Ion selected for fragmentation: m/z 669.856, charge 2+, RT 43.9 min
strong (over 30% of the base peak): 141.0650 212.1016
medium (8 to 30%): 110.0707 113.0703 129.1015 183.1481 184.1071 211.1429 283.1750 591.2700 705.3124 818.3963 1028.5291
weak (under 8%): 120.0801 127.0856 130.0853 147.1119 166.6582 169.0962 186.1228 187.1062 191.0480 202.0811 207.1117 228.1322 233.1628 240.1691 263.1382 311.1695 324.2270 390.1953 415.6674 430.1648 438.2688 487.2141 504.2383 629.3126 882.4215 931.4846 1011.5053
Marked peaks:
mz,ion
147.11,y1
390.20,y3
504.24,y4
591.27,y5
705.31,y6
818.40,y7
931.48,y8
1028.53,y9
141.07,b1
212.10,b2
311.17,b3
129.10,y1-H2O
130.09,y1-NH3
487.21,y4-NH3
1011.51,y9-NH3
113.07,a1
184.11,a2
283.18,a3
183.15,internal-PL-CO
202.08,internal-NS
211.14,internal-PL
228.13,internal-LN
324.23,internal-PLL
430.16,internal-NSNN
438.27,internal-PLLN
Proposed sequence: [+43.0058]-PAVPLLNSNNEK
Estimated confidence: 0.99
Intensity explained: 89%
Backbone bonds with an ion: 10 of 11
Organism: Homo sapiens
Measured neutral mass: 1337.697 Da

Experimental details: organism=Homo sapiens. Enzymatic digestion was performed using trypsin. Fragmented using HCD.